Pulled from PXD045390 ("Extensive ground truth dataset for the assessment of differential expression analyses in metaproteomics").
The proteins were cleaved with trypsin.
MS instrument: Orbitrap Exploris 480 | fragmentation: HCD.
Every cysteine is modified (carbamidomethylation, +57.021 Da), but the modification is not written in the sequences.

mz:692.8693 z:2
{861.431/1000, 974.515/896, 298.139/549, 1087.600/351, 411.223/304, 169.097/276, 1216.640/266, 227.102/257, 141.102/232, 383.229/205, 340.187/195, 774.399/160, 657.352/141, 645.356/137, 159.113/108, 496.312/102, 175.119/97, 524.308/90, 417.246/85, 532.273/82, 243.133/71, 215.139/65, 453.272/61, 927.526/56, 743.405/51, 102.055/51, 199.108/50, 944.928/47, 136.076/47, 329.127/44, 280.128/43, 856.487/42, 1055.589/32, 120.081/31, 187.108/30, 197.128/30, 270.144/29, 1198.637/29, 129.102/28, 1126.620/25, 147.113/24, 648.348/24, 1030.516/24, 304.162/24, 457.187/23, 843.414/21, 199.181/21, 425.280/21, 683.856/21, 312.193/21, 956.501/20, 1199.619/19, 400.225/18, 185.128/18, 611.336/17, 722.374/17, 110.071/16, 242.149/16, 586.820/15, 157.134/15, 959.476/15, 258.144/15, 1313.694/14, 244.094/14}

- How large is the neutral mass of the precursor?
  The value is 1383.724 Da, the product of (m/z − 1.00728) and 2.

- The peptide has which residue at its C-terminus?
  Residue: arginine (R).

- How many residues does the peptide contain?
  A total of 12 residues.

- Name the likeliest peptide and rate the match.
  APEIISEIDLER - secure

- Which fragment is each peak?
  immonium E: 102.055
a2: 141.102
b2: 169.097
y1: 175.119
internal-PE-CO: 199.108
internal-EI-CO: 215.139
internal-PE: 227.102
internal-EI: 243.133
a3: 270.144
b3-H2O: 280.128
b3: 298.139
y2: 304.162
internal-PEI: 340.187
a4: 383.229
b4: 411.223
y3: 417.246
internal-PEII: 453.272
a5: 496.312
b5: 524.308
y4: 532.273
b6: 611.336
y5: 645.356
y11-H2O(2+): 648.348
y11(2+): 657.352
b7-H2O: 722.374
y6: 774.399
y7-H2O: 843.414
y7: 861.431
y8-H2O: 956.501
y8: 974.515
y9: 1087.600
y10-H2O: 1198.637
y10-NH3: 1199.619
y10: 1216.640
y11: 1313.694

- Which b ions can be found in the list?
  b2, b3, b4, b5 and b6.

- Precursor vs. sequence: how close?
  Referenced to the computed m/z of 692.8696, the error is -0.4 ppm.

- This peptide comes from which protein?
  CBS domain-containing protein (pRL90009, Q1M8W5, Rhizobium johnstonii), residues 68 to 79 (shared; other genes: 2).

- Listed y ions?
  y1, y2, y3, y4, y5, y6, y7, y8, y9, y10 and y11.